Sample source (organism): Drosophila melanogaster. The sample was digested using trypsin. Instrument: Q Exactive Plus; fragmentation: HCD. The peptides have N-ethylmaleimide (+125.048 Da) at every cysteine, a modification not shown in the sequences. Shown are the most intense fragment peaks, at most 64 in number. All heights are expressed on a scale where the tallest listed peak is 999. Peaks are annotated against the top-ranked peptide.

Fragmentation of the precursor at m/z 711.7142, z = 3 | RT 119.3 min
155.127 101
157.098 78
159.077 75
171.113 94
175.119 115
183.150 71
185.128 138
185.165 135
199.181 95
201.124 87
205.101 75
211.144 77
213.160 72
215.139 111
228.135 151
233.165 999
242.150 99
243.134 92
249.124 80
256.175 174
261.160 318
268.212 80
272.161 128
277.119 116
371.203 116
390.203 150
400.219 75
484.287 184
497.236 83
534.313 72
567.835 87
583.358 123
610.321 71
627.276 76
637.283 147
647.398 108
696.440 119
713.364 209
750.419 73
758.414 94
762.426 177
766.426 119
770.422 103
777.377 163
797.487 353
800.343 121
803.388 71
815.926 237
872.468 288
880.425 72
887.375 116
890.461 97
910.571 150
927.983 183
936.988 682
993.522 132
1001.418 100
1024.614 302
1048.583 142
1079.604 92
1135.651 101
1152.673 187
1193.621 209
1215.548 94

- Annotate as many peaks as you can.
  233.165 is a2+, 936.988 is y16++, 261.160 is b2+, 872.468 is y15++, 815.926 is y14++, 927.983 is y16-H2O++, 762.426 is y6+, 390.203 is b3+, 993.522 is y17++, 647.398 is y5+, 155.127 is y1+, 758.414 is y13++, 1079.604 is y9+, 268.212 is y2+, 534.313 is y4+, 803.388 is b7+

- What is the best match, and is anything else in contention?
  FIELDANK[Label:13C(6)15N(2)]DGFIDLHELK[Label:13C(6)15N(2)]
Probability correct: 99%

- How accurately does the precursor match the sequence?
  From the calculated m/z, 711.7114, an error of +3.9 ppm follows.

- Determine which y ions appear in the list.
  y1, y2, y4, y5, y6, y9, y13, y14, y15, y16 and y17.